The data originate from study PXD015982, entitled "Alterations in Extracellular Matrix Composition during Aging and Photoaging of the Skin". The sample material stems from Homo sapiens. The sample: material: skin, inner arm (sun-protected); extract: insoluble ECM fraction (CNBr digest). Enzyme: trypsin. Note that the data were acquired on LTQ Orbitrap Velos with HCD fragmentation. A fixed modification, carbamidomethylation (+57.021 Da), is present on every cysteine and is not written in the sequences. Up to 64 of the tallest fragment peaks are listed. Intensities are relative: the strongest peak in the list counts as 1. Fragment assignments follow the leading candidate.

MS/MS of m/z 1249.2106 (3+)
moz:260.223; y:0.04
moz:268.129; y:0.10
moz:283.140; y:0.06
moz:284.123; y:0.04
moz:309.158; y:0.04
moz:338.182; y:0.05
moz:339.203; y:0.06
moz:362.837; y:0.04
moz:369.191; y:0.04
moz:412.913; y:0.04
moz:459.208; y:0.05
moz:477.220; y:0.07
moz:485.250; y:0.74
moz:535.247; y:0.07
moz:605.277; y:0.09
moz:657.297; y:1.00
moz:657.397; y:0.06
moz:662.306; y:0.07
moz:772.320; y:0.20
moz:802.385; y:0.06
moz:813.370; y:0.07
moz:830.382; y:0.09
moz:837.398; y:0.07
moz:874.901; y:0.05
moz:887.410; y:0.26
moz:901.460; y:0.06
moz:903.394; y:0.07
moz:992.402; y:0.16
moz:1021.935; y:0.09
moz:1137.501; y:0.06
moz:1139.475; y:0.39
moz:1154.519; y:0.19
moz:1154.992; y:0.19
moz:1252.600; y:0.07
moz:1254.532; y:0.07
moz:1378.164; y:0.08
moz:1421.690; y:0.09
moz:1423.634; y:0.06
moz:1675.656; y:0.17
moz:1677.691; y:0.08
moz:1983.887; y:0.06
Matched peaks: 268.129 is internal GPP[+15.9949]; 283.140 is b3+; 284.123 is internal P[+15.9949]GP[+15.9949]; 309.158 is internal GPPG; 338.182 is y2+; 459.208 is b5-H2O+; 477.220 is b5+; 485.250 is y3+; 535.247 is internal P[+15.9949]P[+15.9949]GPPG; 605.277 is b6+; 657.297 is y5+; 662.306 is b7+; 772.320 is y6+; 813.370 is b9-NH3+; 830.382 is b9+; 887.410 is b10+; 992.402 is y8+; 1137.501 is b13-NH3+; 1139.475 is y9+; 1154.519 is b13+; 1154.992 is y22++; 1675.656 is y15+
Suggested sequence: GPQGHQGPAGPP[+15.9949]GP[+15.9949]P[+15.9949]GP[+15.9949]P[+15.9949]GPPGVSGGGYDFGYDGDFYR [0.15]; or GPQGHQGPAGP[+15.9949]PGP[+15.9949]P[+15.9949]GPP[+15.9949]GPP[+15.9949]GVSGGGYDFGYDGDFYR [0.15]
Precursor neutral mass: 3744.610 Da